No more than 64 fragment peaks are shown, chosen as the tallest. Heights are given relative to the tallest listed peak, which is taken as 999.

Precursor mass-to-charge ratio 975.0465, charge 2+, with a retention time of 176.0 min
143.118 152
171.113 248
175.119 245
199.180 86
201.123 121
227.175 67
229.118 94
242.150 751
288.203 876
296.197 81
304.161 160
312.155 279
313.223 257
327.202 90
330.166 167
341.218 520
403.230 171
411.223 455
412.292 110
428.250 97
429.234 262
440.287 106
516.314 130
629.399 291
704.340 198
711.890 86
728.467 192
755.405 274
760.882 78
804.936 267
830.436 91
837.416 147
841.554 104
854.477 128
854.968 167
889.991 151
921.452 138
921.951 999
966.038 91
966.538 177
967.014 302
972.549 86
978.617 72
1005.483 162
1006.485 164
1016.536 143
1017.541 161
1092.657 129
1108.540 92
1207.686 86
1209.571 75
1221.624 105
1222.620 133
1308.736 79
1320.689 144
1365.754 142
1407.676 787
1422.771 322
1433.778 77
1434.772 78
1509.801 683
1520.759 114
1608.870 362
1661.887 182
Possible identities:
#1 GIAVVSGGTDNHLVLLDLR (more likely than not)
#2 GIAVVSGGTDNHIVLLDLR (less likely)
I/L variants: identical fragment masses.
Measured neutral mass: 1948.078 Da
Labelled peaks under the best match: 175.12 -> y1 | 288.20 -> y2 | 403.23 -> y3 | 516.31 -> y4 | 629.40 -> y5 | 728.47 -> y6 | 841.55 -> y7 | 978.62 -> y8 | 1092.66 -> y9 | 1207.69 -> y10 | 1308.74 -> y11 | 1365.75 -> y12 | 1422.77 -> y13 | 711.89 -> y13^2 | 1509.80 -> y14 | 755.41 -> y14^2 | 1608.87 -> y15 | 804.94 -> y15^2 | 854.48 -> y16^2 | 889.99 -> y17^2 | 171.11 -> b2 | 242.15 -> b3 | 341.22 -> b4 | 440.29 -> b5 | 1108.54 -> b12 | 1221.62 -> b13 | 1320.69 -> b14 | 1433.78 -> b15 | 1661.89 -> b17 | 143.12 -> a2 | 313.22 -> a4 | 412.29 -> a5 | 966.04 -> precursor-H2O^2 | 966.54 -> precursor-NH3^2 | 199.18 -> int(LL-CO) | 201.12 -> int(LD-CO) | 227.18 -> int(LL) | 229.12 -> int(LD) | 854.97 -> y16^2 13C | 1222.62 -> b13 13C | 1434.77 -> b15 13C

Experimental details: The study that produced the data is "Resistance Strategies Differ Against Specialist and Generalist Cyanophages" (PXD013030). Sample conditions: organism: Synechococcus; treatment: cyanophage infection. Digest: trypsin. Spectra were recorded on Q Exactive using HCD fragmentation.